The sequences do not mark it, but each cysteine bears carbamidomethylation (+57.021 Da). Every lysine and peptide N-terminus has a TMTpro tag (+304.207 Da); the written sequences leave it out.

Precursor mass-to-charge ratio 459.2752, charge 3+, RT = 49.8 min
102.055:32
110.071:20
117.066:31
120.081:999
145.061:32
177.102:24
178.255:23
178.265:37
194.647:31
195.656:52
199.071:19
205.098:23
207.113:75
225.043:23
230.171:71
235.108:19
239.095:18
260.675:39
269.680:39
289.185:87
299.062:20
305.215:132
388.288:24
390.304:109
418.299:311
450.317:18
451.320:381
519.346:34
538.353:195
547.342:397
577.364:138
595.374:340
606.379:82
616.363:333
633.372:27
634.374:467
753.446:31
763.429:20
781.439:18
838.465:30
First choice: IESFGSK
Estimated confidence: almost certain
Formula: C50[13C]14H104N10[15N]4O18; Monoisotopic mass: 1374.8004 Da; Intensity explained: 92%; Precursor neutral mass: 1374.804 Da
Peaks accounted for:
102.055:32 "immonium E"
110.071:20 "unassigned"
117.066:31 "int(GS-CO)"
120.081:999 "immonium F"
145.061:32 "int(GS)"
177.102:24 "int(FG-CO)"
178.255:23 "unassigned"
178.265:37 "unassigned"
194.647:31 "unassigned"
195.656:52 "unassigned"
199.071:19 "unassigned"
205.098:23 "int(FG)"
207.113:75 "int(SF-CO)"
225.043:23 "unassigned"
230.171:71 "unassigned"
235.108:19 "int(SF)"
239.095:18 "unassigned"
260.675:39 "y2-H2O²⁺"
269.680:39 "y2²⁺"
289.185:87 "y3-H2O²⁺"
299.062:20 "unassigned"
305.215:132 "whole tag"
388.288:24 "unassigned"
390.304:109 "a1"
418.299:311 "b1"
450.317:18 "unassigned"
451.320:381 "y1"
519.346:34 "a2"
538.353:195 "y2"
547.342:397 "b2"
577.364:138 "y3-H2O"
595.374:340 "y3"
606.379:82 "a3"
616.363:333 "b3-H2O"
633.372:27 "unassigned"
634.374:467 "b3"
753.446:31 "a4"
763.429:20 "b4-H2O"
781.439:18 "b4"
838.465:30 "b5"

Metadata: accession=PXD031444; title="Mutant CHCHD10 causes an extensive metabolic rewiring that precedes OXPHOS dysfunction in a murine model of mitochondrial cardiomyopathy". The sample originates from Mus musculus. Sample details: material: heart. Enzymatic digestion was performed using trypsin. For these measurements the instrument was Orbitrap Fusion Lumos and fragmentation was done by HCD.